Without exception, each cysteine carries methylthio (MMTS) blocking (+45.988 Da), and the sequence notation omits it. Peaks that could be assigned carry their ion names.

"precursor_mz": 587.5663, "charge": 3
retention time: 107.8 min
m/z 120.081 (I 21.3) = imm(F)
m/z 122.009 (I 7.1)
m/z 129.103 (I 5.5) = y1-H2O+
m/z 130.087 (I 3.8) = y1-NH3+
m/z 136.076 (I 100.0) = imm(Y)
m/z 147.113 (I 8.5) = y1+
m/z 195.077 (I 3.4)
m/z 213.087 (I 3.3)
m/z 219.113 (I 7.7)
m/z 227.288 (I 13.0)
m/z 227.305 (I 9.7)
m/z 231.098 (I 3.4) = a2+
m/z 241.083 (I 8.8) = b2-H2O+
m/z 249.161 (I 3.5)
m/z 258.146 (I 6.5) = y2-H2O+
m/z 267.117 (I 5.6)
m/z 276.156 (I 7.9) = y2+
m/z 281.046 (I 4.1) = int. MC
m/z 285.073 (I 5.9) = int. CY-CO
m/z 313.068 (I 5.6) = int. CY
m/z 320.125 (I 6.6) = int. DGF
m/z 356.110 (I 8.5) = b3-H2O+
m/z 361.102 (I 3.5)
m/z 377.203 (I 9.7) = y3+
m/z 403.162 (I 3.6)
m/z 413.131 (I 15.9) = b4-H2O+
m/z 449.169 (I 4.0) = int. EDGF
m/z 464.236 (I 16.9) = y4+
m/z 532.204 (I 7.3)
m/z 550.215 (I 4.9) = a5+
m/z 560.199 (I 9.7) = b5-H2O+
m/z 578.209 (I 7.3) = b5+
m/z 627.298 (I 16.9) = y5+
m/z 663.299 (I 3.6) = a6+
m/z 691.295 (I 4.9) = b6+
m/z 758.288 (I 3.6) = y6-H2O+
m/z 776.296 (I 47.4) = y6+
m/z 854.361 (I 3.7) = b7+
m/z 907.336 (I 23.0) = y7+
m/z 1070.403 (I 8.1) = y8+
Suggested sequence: EEDGFLYMCYSTEK, 99%
Share of listed intensity explained: 85% | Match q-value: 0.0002 | Measured neutral mass: 1759.677 Da

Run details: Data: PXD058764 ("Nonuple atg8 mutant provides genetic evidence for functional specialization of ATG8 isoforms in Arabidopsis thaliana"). Sample from Arabidopsis thaliana. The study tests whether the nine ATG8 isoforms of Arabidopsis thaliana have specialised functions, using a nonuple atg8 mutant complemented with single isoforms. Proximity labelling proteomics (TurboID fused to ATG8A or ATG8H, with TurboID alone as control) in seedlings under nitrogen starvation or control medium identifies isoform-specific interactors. Sample conditions: strain: Col-0; material: seedlings, 7-day-old; extract: streptavidin pull-down of biotinylated proteins, on-bead trypsin digest. Digestion was done with trypsin. MS2 spectra: HCD, acquired on Orbitrap Exploris 480.